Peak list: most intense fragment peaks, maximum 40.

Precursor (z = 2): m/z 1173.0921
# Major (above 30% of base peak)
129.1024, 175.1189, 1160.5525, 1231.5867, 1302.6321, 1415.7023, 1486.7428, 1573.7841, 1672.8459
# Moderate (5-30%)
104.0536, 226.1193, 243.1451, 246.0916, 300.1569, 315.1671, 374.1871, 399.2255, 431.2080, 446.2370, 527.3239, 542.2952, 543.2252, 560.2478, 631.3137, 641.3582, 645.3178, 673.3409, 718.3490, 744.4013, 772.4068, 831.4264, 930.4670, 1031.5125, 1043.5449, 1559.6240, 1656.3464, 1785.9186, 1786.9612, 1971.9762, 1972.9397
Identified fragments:
175.1189 y1
446.2370 y4
631.3137 y6
718.3490 y7
831.4264 y8
1031.5125 y10
1160.5525 y11
1231.5867 y12
1302.6321 y13
1415.7023 y14
1486.7428 y15
1573.7841 y16
1672.8459 y17
1785.9186 y18
1971.9762 y20
246.0916 b2
374.1871 b3
431.2080 b4
560.2478 b5
673.3409 b6
772.4068 b7
930.4670 b9
1043.5449 b10
543.2252 b5-NH3
744.4013 a7
243.1451 internal NK
300.1569 internal GEL
315.1671 internal KGE
399.2255 internal GELV
104.0536 immonium M
Best match: MNKGELVSAIAAEAELSNAAAER
How sure: 0.99
Elemental formula: C97H165N29O36S
Monoisotopic mass: 2344.1693 Da
Intensity explained: 83%
Organism: Cupriavidus necator
Measured neutral mass: 2344.170 Da
Residues the ladder does not order: M1-N2, A14-E15, N18-A19, A20-E22

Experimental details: The sample originates from Cupriavidus necator H16. Sample conditions: strain: Re2058/pCB113 (derived from H16); material: promoter pull-down eluate from crude protein extract; medium: mineral salts medium with canola oil and urea; treatment: promoter DNA pull-down. Enzyme used for proteolysis: trypsin. The instrument was Q Exactive HF. These are deconvoluted peaks, so an ion of higher charge, the precursor included, can appear at its 1+ m/z.